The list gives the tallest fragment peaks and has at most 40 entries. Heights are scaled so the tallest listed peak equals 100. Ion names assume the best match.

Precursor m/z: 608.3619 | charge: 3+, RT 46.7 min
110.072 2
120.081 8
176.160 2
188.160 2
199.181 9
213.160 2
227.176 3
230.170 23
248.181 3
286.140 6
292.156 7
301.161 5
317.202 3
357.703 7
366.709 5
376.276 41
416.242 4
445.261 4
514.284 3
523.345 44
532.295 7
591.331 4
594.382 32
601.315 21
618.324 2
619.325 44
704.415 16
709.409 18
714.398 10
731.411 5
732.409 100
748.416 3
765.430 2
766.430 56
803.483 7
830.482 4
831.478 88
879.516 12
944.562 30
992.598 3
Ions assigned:
* 376.28 = y1 +K(tmt)
* 523.35 = y2 +F
* 594.38 = y3 +A
* 709.41 = y4 +D
* 766.43 = y5 +G
* 879.52 = y6 +I
* 992.60 = y7 +L
* 317.20 = b1 +(tmt)-S
* 445.26 = b2 +Q
* 532.30 = b3 +S
* 619.33 = b4 +S
* 732.41 = b5 +L
* 831.48 = b6 +V
* 944.56 = b7 +L
* 748.42 = y5-H2O
* 514.28 = b3-H2O
* 601.32 = b4-H2O
* 714.40 = b5-H2O
* 591.33 = a4
* 704.42 = a5
* 803.48 = a6
* 199.18 = internal-LI-CO
* 213.16 = internal-LV
* 227.18 = internal-LI
* 286.14 = internal-IGD
* 120.08 = imm F
* 230.17 = whole tag
Proposed peptides:
  (tmt)-SQSSLVLIGDAFK(tmt), almost certain, 99%
Modified residues: a TMT 6/10/11-plex tag on the N-terminus and a TMT 6/10/11-plex tag on K13; Molecular formula: C77[13C]8H141N17[15N]2O24; Backbone bonds with an ion: 12 of 12; From protein: Myomesin-2 (MYOM2, P54296); Protein positions: 1099-1111; Species: Homo sapiens; Measured neutral mass: 1822.064 Da

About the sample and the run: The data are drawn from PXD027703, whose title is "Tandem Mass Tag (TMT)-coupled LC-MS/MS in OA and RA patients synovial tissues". The sample analysed here came from Homo sapiens. The sample: run type: fraction series; material: synovial tissue; mixed groups: rheumatoid arthritis pools and osteoarthritis pools; extract: high pH reversed-phase peptide fraction. Cleaved with trypsin. Instrument: Q Exactive, HCD.